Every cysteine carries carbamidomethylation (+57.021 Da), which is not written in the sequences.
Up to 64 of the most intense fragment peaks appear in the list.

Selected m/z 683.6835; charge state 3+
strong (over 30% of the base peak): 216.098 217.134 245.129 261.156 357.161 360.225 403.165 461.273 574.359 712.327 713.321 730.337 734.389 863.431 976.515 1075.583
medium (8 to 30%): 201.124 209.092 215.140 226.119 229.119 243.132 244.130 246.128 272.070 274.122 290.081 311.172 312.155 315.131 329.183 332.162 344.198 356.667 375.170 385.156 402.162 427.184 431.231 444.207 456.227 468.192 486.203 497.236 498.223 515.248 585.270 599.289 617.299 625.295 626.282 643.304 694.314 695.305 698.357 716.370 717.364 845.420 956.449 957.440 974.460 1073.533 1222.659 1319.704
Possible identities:
1. NTLDAQSPFVLECLTVNK (confidence 0.99)
Formula: C89H145N23O30S | Bonds covered: 15 of 17 | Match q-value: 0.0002 | Measured neutral mass: 2048.029 Da | Order not fixed by the main ion series: N1-T2, N17-K18
Peak identities:
261.16	y2
360.23	y3
461.27	y4
574.36	y5
734.39	y6
863.43	y7
976.52	y8
1075.58	y9
1222.66	y10
1319.70	y11
216.10	b2
329.18	b3
444.21	b4
515.25	b5
643.30	b6
730.34	b7
974.46	b9
1073.53	b10
244.13	y2-NH3
716.37	y6-H2O
717.36	y6-NH3
845.42	y7-H2O
311.17	b3-H2O
312.16	b3-NH3
427.18	b4-NH3
497.24	b5-H2O
498.22	b5-NH3
625.30	b6-H2O
626.28	b6-NH3
712.33	b7-H2O
956.45	b9-H2O
957.44	b9-NH3
201.12	int TV
215.14	int TL
217.13	int PF-CO
229.12	int LD
243.13	int LE
245.13	int PF
246.13	int CL-CO
272.07	int EC-H2O
274.12	int CL
290.08	int EC
315.13	int DAQ
332.16	int SPF
344.20	int PFV
357.16	int CLT-H2O
375.17	int CLT
385.16	int LEC-H2O
402.16	int DAQS
403.17	int LEC
431.23	int SPFV

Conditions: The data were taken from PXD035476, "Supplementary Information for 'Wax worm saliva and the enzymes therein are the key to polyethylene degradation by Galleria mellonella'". The sample under study is from Galleria mellonella. Enzyme used for proteolysis: trypsin. The instrument was Q Exactive HF.